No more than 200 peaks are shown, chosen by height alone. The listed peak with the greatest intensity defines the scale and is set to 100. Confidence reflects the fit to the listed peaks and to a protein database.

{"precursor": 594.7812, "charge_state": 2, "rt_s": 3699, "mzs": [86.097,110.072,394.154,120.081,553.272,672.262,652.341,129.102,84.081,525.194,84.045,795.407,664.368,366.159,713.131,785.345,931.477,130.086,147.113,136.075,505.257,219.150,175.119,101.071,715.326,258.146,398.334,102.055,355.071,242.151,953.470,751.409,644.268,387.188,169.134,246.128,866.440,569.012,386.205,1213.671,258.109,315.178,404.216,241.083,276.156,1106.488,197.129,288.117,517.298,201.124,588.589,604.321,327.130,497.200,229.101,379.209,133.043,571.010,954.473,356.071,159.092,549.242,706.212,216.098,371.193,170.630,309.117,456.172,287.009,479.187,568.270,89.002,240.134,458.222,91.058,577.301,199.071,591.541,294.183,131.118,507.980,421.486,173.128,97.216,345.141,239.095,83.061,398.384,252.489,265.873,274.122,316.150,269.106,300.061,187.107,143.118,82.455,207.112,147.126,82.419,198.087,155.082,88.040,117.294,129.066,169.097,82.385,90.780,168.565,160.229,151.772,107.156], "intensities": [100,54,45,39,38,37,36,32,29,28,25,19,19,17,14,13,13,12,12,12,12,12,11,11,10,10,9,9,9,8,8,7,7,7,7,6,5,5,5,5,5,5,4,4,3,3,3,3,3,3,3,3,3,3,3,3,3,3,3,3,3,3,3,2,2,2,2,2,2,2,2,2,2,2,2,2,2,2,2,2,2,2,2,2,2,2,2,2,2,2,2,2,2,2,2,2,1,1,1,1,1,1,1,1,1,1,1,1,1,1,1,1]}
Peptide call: C[Pyro-carbamidomethyl]LHMFLQEK (prob. 70%)
Precursor neutral mass: 1187.548 Da
Fragment assignments: 86.097 immonium L/I, 110.072 immonium H, 394.154 b3, 120.081 immonium F, 672.262 b5, 129.102 y1-H2O, 84.081 immonium K-NH3, 525.194 b4, 84.045 immonium E-H2O, 795.407 y6, 664.368 y5, 366.159 a3, 785.345 b6, 130.086 y1-NH3, 147.113 y1, 101.071 immonium Q, 258.146 y2-H2O, 102.055 immonium E, 242.151 LQ internal, 644.268 a5, 387.188 y3-NH3, 386.205 y3-H2O, 258.109 QE internal, 404.216 y3, 276.156 y2, 517.298 y4, 497.200 a4, 229.101 a2, 371.193 LQE internal, 458.222 y7-NH3^2, 269.106 HM internal

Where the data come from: The sample was sourced from Schistosoma mansoni. Recorded for this sample: material: esophageal fragment; time: adult, 45 days after mouse infection. Proteolysis was carried out with trypsin.